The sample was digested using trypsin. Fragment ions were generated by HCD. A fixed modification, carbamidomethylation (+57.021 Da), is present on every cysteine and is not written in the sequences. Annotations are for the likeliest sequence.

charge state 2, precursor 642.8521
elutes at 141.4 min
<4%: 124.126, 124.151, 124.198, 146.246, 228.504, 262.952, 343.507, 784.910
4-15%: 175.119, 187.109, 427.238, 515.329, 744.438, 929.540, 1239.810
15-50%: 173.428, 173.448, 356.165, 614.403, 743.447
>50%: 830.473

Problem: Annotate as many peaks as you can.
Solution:
- y1, 175.119
- y4, 515.329
- y5, 614.403
- y6, 743.447
- y7, 830.473
- y8, 929.540
- b3, 356.165
- int VS, 187.109

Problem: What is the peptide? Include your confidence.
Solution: {"[Gln->pyro-Glu]-QMLVSEVNLLR": 0.99}

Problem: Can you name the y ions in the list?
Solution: y1, y4, y5, y6, y7 and y8.

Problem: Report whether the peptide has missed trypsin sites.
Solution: None present.

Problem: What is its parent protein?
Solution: Serine/threonine-protein kinase Nek2 (Nek2, O35942), residues 50 to 60.